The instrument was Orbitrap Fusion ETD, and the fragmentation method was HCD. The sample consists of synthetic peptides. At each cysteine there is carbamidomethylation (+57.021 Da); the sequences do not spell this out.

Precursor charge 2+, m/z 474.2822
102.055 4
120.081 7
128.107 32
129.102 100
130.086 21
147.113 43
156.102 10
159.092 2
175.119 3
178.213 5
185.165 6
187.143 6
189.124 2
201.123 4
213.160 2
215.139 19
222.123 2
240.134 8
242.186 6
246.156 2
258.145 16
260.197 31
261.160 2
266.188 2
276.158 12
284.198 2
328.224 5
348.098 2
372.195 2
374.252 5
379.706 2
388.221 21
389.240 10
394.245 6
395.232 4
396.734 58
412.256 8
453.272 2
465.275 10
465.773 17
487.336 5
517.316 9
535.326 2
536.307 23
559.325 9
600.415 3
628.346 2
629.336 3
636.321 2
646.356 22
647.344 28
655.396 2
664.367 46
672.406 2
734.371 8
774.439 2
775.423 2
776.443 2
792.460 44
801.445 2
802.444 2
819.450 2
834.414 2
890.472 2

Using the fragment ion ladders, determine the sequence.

For precursor m/z 474.2822 and charge 2+: neutral mass 946.550 Da.

With water plus a proton (19.018) as the starting point, the y ladder from the C-terminus reads:
y1 147.113: +128.095 = K
y2 276.158: +129.045 = E
y3 389.240: +113.082 = L/I
y4 536.307: +147.067 = F
y5 664.367: +128.060 = Q
y6 792.460: +128.093 = K
Step from the final y ion to the whole peptide (MH+): 155.10 = L/I with the terminal +42.01

b series, read from the N-terminus, beginning at a proton (1.007):
b1 156.102: +155.095 = L/I with the terminal +42.01
b2 284.198: +128.096 = K
b3 412.256: +128.058 = Q
b4 559.325: +147.069 = F
b5 672.406: +113.081 = L/I
b6 801.445: +129.039 = E
What remains between the final b ion and the whole peptide (MH+, less water)? 128.10 = K

The matched sequence, (+42.01)-LKQFLEK, has a theoretical mass of 946.549 Da. Caveat: nothing in these steps tells L from I.

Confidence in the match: fairly high, 85%
Peak labels: y1 147.113, y2 276.158, y3 389.240, y4 536.307, y5 664.367, y6 792.460, y6++ 396.734, b1 156.102, b2 284.198, b3 412.256, b4 559.325, b5 672.406, b6 801.445, y1-H2O 129.102, y1-NH3 130.086, y2-H2O 258.145, y5-H2O 646.356, y5-NH3 647.344, y6-NH3++ 388.221, b2-H2O 266.188, b3-H2O 394.245, b3-NH3 395.232, a1 128.107, parent-H2O++ 465.275, parent-NH3++ 465.773, int. FL 261.160, int. KQFL 517.316, imm E 102.055, imm F 120.081